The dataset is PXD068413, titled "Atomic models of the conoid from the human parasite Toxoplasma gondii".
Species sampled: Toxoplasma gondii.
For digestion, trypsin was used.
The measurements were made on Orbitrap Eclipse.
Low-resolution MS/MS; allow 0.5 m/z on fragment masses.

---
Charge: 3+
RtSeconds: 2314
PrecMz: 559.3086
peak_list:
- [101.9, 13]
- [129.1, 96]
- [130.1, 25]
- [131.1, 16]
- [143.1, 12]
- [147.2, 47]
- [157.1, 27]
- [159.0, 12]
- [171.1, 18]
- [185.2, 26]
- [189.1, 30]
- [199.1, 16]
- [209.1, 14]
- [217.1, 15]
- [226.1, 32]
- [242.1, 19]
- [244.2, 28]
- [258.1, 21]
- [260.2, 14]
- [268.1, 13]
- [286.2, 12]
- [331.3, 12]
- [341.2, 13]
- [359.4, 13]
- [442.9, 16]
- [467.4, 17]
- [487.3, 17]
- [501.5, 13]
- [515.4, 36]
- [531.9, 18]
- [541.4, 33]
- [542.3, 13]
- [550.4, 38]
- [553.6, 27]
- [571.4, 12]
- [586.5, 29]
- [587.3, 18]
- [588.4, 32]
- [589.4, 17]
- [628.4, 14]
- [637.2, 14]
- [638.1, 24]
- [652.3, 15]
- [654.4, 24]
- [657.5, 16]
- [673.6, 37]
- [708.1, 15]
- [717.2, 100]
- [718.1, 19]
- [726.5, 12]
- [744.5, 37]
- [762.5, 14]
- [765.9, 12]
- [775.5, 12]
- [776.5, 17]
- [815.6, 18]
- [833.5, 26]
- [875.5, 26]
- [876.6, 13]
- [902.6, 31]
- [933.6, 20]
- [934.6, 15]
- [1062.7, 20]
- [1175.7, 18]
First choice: DKSAVLESEKESLLK
Estimated probability: 99%
Mods: none; Calculated mass: 1674.9040 Da; Error: -0.0 ppm; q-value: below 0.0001; Order not shown by the fragments: D1-K2, S8-E9, K10-S12
Ion assignments:
- 129.1: y1-H2O
- 147.2: y1
- 226.1: b2-H2O
- 242.1: y2-H2O or b5-H2O^2
- 244.2: b2
- 260.2: y2
- 331.3: b3
- 359.4: y6^2
- 467.4: y8^2
- 501.5: b5
- 531.9: y9^2
- 553.6: prec-H2O^3
- 571.4: y5-H2O
- 588.4: y10^2
- 638.1: y11^2
- 652.3: b12^2
- 673.6: y12^2
- 717.2: y13^2
- 933.6: y8
- 934.6: y8 M+1
- 1062.7: y9
- 1175.7: y10